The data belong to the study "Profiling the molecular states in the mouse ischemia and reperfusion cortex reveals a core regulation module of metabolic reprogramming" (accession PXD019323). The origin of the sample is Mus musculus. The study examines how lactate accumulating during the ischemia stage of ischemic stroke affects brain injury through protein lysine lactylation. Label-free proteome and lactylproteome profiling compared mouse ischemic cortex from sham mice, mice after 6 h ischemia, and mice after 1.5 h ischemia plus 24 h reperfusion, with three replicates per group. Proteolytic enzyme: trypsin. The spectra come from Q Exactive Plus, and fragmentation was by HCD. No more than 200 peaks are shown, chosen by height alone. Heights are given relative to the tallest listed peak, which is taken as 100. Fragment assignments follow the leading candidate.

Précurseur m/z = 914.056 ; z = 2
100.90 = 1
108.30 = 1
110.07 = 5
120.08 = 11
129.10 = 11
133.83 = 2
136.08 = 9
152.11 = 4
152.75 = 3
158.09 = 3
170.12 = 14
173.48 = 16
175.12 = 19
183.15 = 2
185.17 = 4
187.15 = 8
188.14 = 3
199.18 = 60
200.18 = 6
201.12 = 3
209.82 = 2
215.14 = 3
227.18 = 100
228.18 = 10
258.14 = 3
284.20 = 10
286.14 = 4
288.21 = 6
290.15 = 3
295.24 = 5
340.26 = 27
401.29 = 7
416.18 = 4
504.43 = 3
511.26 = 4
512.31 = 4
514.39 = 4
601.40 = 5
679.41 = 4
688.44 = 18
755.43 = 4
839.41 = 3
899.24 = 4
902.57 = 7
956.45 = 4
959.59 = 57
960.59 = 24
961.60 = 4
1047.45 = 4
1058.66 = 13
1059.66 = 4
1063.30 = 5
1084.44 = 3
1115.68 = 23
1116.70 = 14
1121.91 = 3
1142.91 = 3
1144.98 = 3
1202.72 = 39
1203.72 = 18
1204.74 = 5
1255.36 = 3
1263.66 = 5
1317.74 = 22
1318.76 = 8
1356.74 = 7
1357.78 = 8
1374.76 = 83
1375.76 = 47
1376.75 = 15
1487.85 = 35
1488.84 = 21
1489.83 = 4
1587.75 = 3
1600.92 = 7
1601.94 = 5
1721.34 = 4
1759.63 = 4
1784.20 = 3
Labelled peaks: 175.12 y1+ +R; 288.21 y2+ +L; 401.29 y3+ +L; 601.40 y5+ +SL; 688.44 y6+ +S; 902.57 y7+ +K[hydroxyisobutyryl]; 959.59 y8+ +G; 1058.66 y9+ +V; 1115.68 y10+ +G; 1202.72 y11+ +S; 1317.74 y12+ +D; 1374.76 y13+ +G; 1487.85 y14+ +I; 1600.92 y15+ +I; 227.18 b2+ +LL; 340.26 b3+ +I; 158.09 y1-NH3+; 1356.74 y13-H2O+; 199.18 a2+; 201.12 SL internal; 284.20 IIG internal; 286.14 IGD internal; 200.18 a2+ isotope; 228.18 b2+ isotope; 960.59 y8+ isotope; 961.60 y8+ 2nd isotope; 1059.66 y9+ isotope; 1203.72 y11+ isotope; 1375.76 y13+ isotope; 1488.84 y14+ isotope; 1601.94 y15+ isotope
Candidates, best first: {"LLIIGDSGVGK[hydroxyisobutyryl]SSLLLR": 0.90}
Modifications: hydroxyisobutyrylation on K11
Theoretical neutral mass: 1826.0877 Da
Explained intensity: 74%
Residues whose order the peaks leave open: S13-L14